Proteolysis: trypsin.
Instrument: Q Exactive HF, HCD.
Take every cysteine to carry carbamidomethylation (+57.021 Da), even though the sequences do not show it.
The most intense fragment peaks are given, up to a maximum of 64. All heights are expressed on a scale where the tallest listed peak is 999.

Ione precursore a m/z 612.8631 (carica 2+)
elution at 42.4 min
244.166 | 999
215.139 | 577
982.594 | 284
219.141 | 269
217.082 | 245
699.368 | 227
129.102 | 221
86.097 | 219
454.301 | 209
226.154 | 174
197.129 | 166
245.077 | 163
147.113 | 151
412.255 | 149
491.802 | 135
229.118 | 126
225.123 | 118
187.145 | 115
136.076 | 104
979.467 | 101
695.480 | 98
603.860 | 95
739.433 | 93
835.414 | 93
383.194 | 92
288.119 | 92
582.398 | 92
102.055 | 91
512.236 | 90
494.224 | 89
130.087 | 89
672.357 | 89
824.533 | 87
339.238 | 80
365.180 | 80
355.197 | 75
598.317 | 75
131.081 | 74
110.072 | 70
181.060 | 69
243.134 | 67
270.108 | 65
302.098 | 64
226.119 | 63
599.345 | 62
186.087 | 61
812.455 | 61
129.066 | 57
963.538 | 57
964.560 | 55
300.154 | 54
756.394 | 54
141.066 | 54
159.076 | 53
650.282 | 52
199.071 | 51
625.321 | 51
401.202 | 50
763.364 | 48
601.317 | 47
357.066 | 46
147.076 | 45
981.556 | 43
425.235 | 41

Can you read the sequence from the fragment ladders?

The neutral mass of the precursor (m/z 612.8631, 2+) is 1223.712 Da.

Series: y; read from: C-terminus; start: water plus a proton (19.018):
y1 147.113: +128.095 = K
y2 244.166: +97.053 = P
y4 454.301: +210.135 = a gap that could be L/I + P
y5 582.398: +128.097 = K
y6 695.480: +113.082 = L/I
y? 982.594: +287.114 = a gap that could be T + W
MH+ minus the last y ion: 242.12 = a gap that could be E + L/I, or K + N

b ions in order from the N-terminus, measured from a proton (1.007):
b2 243.134: +242.127 = a gap that could be E + L/I, or K + N
b3 300.154: +57.020 = G
b4 401.202: +101.048 = T
b? 981.556: +580.354 = a gap (residues unknown)
Between the last b ion and the whole peptide (MH+ - H2O): 225.15 = a gap that could be K + P

b 401.202 plus y 695.480 differs from the neutral mass plus two protons by 129.04 = E

These steps get as far as [gap 242.127]GTELK[gap 210.135]PK, leaving the gaps open. L is written for L/I.

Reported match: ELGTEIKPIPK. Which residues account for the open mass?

The gap of 242.127 is EL, calculated 242.127.
The gap of 210.135 is PI, calculated 210.137.
The peptide's calculated mass is 1223.713 Da.

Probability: 99%
Labelled peaks: 86.097 -> immonium L/I | 102.055 -> a1 | 129.102 -> y1-18 | 130.087 -> y1-17 | 131.081 -> GT-28 internal | 141.066 -> GT-18 internal | 147.113 -> y1 | 159.076 -> GT internal | 215.139 -> a2 | 225.123 -> b2-18 | 226.154 -> y2-18 | 243.134 -> b2 | 244.166 -> y2 | 270.108 -> GTE-18 internal | 288.119 -> GTE internal | 300.154 -> b3 | 339.238 -> y3-18 | 383.194 -> b4-18 | 401.202 -> b4 | 454.301 -> y4 | 491.802 -> y9^2 | 512.236 -> b5-18 | 582.398 -> y5 | 603.860 -> precursor-18^2 | 625.321 -> b6-18 | 695.480 -> y6 | 981.556 -> b9 | 982.594 -> y9
Likely co-fragmented peptide: DEGSYALDEPK/2 at m/z 612.27, with 245.077 -> b2 | 302.098 -> b3 | 601.317 -> y5 | 672.357 -> y6 | 835.414 -> y7 | 979.467 -> y9